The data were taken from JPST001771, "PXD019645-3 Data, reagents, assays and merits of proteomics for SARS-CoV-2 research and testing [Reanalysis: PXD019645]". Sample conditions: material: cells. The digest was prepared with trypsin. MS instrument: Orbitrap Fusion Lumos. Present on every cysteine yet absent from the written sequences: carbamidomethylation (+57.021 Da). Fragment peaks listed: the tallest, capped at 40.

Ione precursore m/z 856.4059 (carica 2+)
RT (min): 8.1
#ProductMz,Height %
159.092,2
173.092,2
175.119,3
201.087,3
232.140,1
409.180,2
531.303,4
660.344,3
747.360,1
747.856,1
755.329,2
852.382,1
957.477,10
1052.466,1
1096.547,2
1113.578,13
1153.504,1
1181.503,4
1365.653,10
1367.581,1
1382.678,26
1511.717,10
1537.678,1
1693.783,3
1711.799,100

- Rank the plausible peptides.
  AEEPGDRPAEEWLGR (prob. 99%)

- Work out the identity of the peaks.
  1711.799 is precursor | 1382.678 is y12 | 1113.578 is y9 | 957.477 is y8 | 1365.653 is y12-NH3 | 1511.717 is y13 | 1181.503 is b11 | 531.303 is y4 | 201.087 is b2 | 175.119 is y1 | 660.344 is y5 | 1096.547 is y9-NH3 | 159.092 is Imm-W | 173.092 is a2 | 755.329 is b7 | 852.382 is b8 | 747.856 is y13-NH3^2 | 1367.581 is b12 | 1537.678 is b14 | 1052.466 is b10 | 747.360 is y13-H2O^2 | 232.140 is y2 | 1153.504 is a11

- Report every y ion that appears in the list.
  y1, y2, y4, y5, y8, y9, y12 and y13.

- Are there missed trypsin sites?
  No, none.

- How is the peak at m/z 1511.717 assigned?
  That's y13 at m/z 1511.717, in other words the last 13 residues (EPGDRPAEEWLGR), charge 1+.